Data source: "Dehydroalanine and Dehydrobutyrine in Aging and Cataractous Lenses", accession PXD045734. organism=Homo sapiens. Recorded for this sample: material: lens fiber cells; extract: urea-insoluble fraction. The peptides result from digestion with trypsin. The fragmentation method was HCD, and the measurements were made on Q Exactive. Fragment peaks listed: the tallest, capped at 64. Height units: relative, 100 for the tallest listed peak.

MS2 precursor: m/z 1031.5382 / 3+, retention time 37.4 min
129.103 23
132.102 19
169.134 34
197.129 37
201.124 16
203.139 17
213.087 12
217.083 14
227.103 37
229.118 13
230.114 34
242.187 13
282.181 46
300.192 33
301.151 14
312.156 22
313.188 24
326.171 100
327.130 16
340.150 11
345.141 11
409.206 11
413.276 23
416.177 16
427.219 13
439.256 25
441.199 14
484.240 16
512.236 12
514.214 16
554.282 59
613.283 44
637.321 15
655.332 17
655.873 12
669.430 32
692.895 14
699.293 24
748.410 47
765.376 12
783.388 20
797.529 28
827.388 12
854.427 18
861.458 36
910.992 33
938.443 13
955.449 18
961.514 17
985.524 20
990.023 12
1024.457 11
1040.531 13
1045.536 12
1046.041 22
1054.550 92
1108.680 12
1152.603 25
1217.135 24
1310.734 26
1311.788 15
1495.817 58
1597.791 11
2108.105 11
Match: LSVLKGAKPDVSN(deam)GQPEVTGEPVELN(deam)TQAL
Chance of being right: 0.90
Alternatives: LSVLKGAKPDVSN(deam)GQPEVTGEPVELNTQ(deam)AL 0.05
The fragments leave the site open.
PTMs: deamidation on N13 and deamidation on N26
Elemental formula: C134H222N34O49
Explained intensity: 83%
Bond coverage: 17 of 29
Protein match: Lens fiber major intrinsic protein (MIP, P30301)
Location: 234-263
Species: Homo sapiens
What each peak is (top candidate): 132.102 (y1), 203.139 (y2), 985.524 (y9), 1597.791 (y15), 201.124 (b2), 300.192 (b3), 413.276 (b4), 669.430 (b7), 797.529 (b8), 1108.680 (b11), 1310.734 (b13), 655.873 (b13++), 1495.817 (b15), 748.410 (b15++), 861.458 (b17++), 910.992 (b18++), 961.514 (b19++), 990.023 (b20++), 2108.105 (b21), 1054.550 (b21++), 1152.603 (b23++), 1217.135 (b24++), 313.188 (y3-H2O), 282.181 (b3-H2O), 1045.536 (b21-H2O++), 1046.041 (b21-NH3++), 169.134 (internal PV-CO), 197.129 (internal PV), 213.087 (internal PD), 217.083 (internal N(deam)T), 227.103 (internal PE), 229.118 (internal EV), 230.114 (internal TQ), 242.187 (internal LK), 301.151 (internal TQA), 312.156 (internal PDV), 326.171 (internal PEV), 327.130 (internal N(deam)TQ-H2O), 345.141 (internal N(deam)TQ), 416.177 (internal N(deam)TQA), 427.219 (internal PEVT), 439.256 (internal PVEL), 484.240 (internal PEVTG), 514.214 (internal PDVSN(deam)), 554.282 (internal PVELN(deam)), 613.283 (internal PEVTGE), 655.332 (internal PVELN(deam)T)